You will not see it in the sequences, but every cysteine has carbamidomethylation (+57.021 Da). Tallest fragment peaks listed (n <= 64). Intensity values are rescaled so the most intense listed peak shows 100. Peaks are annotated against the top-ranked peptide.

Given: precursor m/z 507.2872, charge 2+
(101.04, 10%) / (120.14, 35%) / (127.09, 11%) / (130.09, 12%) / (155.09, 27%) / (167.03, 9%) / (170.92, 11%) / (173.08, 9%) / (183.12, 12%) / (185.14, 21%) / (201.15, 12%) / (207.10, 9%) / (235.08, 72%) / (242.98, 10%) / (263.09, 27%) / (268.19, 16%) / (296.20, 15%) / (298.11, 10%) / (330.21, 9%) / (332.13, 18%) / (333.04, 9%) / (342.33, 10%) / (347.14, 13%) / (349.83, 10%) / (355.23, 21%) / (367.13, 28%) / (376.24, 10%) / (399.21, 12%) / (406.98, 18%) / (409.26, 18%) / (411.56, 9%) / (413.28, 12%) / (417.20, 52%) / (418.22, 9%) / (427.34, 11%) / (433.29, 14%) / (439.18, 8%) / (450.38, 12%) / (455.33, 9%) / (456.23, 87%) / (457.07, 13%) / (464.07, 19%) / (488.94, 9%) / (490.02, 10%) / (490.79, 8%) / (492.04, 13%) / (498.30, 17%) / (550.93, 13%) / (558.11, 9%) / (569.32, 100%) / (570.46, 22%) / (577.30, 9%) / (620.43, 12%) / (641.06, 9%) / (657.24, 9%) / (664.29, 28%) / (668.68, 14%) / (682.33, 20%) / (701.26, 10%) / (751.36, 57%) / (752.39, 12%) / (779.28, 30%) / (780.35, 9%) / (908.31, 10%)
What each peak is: y1 +R(+10.01) (185.14), y2 +I (298.11), y3 +G (355.23), y4 +T (456.23), y5 +I (569.32), y6 +L (682.33), b2 +SP(+15.99) (201.15), b3 +M (332.13), y4-NH3 (439.18), b2-H2O (183.12), a2 (173.08), a4 (417.20), precursor-H2O 2+ (498.30), y4 13C (457.07), y5 13C (570.46)
Possible identities:
#1 SP(+15.99)MLITGIR(+10.01) (confidence 95%)
Mods: oxidation on P2 and a heavy SILAC label on R9; Precursor error: -1.6 ppm; Explained intensity: 36%; Cleavages seen: 7 of 8; Order taken from the database: S1-P2

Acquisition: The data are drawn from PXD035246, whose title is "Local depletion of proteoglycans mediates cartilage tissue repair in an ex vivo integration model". Sample origin: Sus scrofa domesticus. Sample details: material: articular cartilage explant; medium: SILAC DMEM with 10% dialyzed FBS, heavy arginine and lysine. The protease here was trypsin. Fragmentation: HCD; instrument: Orbitrap Fusion Lumos. Fragment m/z values are accurate only to about 0.5.